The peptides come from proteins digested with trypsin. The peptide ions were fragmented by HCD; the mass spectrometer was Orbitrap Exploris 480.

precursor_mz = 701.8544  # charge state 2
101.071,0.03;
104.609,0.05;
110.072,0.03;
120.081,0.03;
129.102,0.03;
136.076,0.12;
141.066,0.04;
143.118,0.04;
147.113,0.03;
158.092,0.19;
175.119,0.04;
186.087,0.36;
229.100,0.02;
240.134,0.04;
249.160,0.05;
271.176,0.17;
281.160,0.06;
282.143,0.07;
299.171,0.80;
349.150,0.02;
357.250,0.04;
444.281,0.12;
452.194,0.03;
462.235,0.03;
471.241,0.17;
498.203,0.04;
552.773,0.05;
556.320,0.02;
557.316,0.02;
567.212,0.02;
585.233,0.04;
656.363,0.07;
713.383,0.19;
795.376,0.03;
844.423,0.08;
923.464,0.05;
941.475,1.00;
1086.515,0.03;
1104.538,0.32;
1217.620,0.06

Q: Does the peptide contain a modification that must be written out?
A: No, there is none to report.

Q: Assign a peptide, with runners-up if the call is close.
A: NALYPMGPDSPIK (firm, 99%)

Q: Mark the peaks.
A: 941.475 -> y9 | 299.171 -> b3 | 186.087 -> b2 | 1104.538 -> y10 | 713.383 -> y7 | 158.092 -> a2 | 271.176 -> a3 | 471.241 -> y9++ | 444.281 -> y4 | 136.076 -> imm(Y) | 844.423 -> y8 | 282.143 -> b3-NH3 | 656.363 -> y6 | 1217.620 -> y11 | 281.160 -> b3-H2O | 923.464 -> y9-H2O | 552.773 -> y10++ | 357.250 -> y3 | 585.233 -> internal-PMGPDS | 498.203 -> internal-PMGPD | 462.235 -> b4 | 129.102 -> y1-H2O | 147.113 -> y1 | 229.100 -> internal-PM